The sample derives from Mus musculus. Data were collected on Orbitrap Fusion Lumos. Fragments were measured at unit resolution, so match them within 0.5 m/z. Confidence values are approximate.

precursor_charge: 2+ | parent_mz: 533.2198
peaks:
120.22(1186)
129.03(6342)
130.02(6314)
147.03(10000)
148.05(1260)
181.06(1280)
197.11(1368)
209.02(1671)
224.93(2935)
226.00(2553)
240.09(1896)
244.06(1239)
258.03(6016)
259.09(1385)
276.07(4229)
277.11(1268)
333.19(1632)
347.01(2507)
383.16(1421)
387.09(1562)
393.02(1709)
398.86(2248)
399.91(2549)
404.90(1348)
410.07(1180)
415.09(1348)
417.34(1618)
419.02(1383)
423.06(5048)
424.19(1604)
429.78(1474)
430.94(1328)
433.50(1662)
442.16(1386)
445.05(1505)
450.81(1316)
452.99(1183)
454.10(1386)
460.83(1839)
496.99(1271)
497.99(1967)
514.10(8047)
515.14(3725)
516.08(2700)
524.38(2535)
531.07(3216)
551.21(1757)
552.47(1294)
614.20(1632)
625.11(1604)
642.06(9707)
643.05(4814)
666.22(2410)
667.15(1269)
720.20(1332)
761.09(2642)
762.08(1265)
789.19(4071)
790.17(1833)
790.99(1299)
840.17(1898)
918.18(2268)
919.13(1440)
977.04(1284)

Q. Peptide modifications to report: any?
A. Yes, it carries oxidation on M1 and phosphorylation on T2.

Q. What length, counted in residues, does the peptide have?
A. Its length is 8 residues.

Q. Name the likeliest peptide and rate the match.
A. M[Oxidation]T[Phospho]ADFKEK
Match confidence: fairly high, 95%

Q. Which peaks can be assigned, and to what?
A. 147.03: y1 +K; 276.07: y2 +E; 551.21: y4 +FK; 666.22: y5 +D; 918.18: y7 +T[Phospho]A; 399.91: b3 +M[Oxidation]T[Phospho]A; 129.03: y1-18; 496.99: b4-18; 524.38: precursor-18^2; 667.15: y5+i

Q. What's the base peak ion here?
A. m/z 147.03 is y1: the last residue (K), charge 1+.

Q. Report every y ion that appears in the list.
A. y1, y2, y4, y5 and y7.